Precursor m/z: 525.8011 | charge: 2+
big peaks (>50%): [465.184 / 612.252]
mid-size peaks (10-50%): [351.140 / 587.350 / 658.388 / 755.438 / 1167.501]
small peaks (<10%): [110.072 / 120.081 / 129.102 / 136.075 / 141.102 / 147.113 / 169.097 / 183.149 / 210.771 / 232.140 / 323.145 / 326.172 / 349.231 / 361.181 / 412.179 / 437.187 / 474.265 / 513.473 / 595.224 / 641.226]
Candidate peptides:
1. [Gln->pyro-Glu]-QAIPALLEGR, 0.99
Modifications: cyclisation to pyroglutamate on the N-terminus
Molecular formula: C47H79N13O14
Calculated monoisotopic mass: 1049.5869 Da
Explained intensity: 20%
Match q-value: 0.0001
Taxon: Chlamydomonas reinhardtii
Neutral mass: 1049.588 Da
Stretches of unproven order: Q1-I3, G9-R10
Explained peaks:
| m/z | ion |
|---|---|
| 232.140 | y2 |
| 361.181 | y3 |
| 474.265 | y4 |
| 587.350 | y5 |
| 658.388 | y6 |
| 755.438 | y7 |

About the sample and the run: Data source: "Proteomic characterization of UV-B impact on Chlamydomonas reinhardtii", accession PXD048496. The sample was sourced from Chlamydomonas reinhardtii. The sample: material: cells, membrane-enriched pellet; treatment: control (UV-B blocked); time: 16 h; medium: High Salt Medium. Proteins were proteolysed with trypsin. Data acquired on Q Exactive HF.